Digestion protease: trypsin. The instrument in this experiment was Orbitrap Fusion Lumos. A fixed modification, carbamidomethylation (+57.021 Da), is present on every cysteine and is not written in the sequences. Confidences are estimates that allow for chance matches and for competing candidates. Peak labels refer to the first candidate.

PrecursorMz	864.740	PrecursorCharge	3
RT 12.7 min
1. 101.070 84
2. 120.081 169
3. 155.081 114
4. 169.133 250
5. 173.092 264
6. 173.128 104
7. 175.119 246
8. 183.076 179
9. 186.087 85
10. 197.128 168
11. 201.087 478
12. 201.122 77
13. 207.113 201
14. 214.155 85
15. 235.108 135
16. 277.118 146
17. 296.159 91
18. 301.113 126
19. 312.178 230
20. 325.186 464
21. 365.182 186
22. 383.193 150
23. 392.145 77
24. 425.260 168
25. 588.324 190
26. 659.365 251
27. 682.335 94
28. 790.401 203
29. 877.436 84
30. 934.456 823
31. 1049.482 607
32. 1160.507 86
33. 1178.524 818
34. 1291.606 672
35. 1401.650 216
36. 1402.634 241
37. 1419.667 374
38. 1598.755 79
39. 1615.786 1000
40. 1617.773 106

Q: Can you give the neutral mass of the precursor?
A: Computed: 2591.198 Da. Method: (m/z − 1.00728) × 3.

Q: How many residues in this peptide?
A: A total of 23 residues.

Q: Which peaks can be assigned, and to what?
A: 175.119 = y1 | 312.178 = y2 | 425.260 = y3 | 588.324 = y4 | 659.365 = y5 | 790.401 = y6 | 877.436 = y7 | 934.456 = y8 | 1049.482 = y9 | 1178.524 = y10 | 1291.606 = y11 | 1419.667 = y12 | 1615.786 = y14 | 201.087 = b2 | 1160.507 = y10-H2O | 1401.650 = y12-H2O | 1402.634 = y12-NH3 | 1598.755 = y14-NH3 | 183.076 = b2-H2O | 296.159 = b3-H2O | 383.193 = b4-H2O | 173.092 = a2 | 169.133 = int. PV-CO | 173.128 = int. LS-CO | 186.087 = int. GQ | 197.128 = int. PV | 201.122 = int. LS | 207.113 = int. SF-CO | 235.108 = int. SF | 277.118 = int. FE | 301.113 = int. DGQ | 325.186 = int. QPV | 392.145 = int. FED | 682.335 = int. PVQLED | 101.070 = imm Q | 120.081 = imm F

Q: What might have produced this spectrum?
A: EALSFEDGQPVQLEDGSMAYIHR (0.99)

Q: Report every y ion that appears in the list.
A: y1, y2, y3, y4, y5, y6, y7, y8, y9, y10, y11, y12 and y14.

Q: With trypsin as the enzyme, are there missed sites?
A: Missed sites: 0.